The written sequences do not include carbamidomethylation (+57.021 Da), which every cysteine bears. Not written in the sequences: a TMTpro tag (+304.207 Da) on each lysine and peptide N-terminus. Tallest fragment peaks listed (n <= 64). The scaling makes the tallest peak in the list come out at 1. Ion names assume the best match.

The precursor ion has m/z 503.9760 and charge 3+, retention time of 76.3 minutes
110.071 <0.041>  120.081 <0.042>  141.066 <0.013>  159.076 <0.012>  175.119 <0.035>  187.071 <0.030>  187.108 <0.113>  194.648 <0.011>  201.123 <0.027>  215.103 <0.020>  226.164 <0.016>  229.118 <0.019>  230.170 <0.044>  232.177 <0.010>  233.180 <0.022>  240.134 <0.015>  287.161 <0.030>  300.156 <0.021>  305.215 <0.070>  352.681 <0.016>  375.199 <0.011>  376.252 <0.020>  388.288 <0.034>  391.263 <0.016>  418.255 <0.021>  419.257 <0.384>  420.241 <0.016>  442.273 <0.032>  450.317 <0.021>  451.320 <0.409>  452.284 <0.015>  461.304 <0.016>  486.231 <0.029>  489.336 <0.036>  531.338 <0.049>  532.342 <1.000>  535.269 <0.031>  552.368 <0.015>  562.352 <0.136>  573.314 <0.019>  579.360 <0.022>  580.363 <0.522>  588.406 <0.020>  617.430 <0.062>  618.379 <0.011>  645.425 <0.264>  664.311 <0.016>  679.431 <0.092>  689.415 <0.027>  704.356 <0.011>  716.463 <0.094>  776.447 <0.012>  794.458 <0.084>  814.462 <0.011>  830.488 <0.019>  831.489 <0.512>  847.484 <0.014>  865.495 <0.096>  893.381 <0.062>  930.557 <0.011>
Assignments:
b(2)	532.342
y(2)	580.363
b(5)	831.489
y(1)	451.320
b(1)	419.257
b(3)	645.425
y(2)-H2O	562.352
internal DV-CO	187.108
y(5)	865.495
b(4)	716.463
y(3)	679.431
y(4)	794.458
whole tag	305.215
a(3)	617.430
internal AD	187.071
internal VE-CO	201.123
internal IAD	300.156
internal DV	215.103
internal VE	229.118
y(1)++	226.164
a(1)	391.263
y(5)-H2O	847.484
internal AD-CO	159.076
y(4)-H2O	776.447
b(5)-NH3	814.462
b(6)	930.557
Sequence: NLIADVEK
Est. probability: 0.99
Modified residues: only the fixed ones
Molecular formula: C55[13C]14H118N12[15N]4O20
Calculated monoisotopic mass: 1508.9059 Da
Precursor mass error: +0.2 ppm
Protein: ELMO domain containing 1 (Elmod1, A0A8I6GJG9)
Taxon: Rattus norvegicus
Order taken from the database: none

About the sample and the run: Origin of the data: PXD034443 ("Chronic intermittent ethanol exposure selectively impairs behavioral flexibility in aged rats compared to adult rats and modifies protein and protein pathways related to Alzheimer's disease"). The biological source of the sample is Rattus norvegicus. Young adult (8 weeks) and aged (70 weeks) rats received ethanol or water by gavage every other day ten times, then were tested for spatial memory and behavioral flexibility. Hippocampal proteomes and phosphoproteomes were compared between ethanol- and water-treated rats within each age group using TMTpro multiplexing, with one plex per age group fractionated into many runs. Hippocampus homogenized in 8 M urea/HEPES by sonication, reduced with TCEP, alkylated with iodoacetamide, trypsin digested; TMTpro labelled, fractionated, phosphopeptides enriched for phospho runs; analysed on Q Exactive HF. Experimental condition: material: hippocampus; time: young adult (8 weeks old at start); tmt mix: ethanol gavage and water gavage rats; fraction: 3. Proteolysis was carried out with trypsin. The mass spectrometer was Q Exactive HF.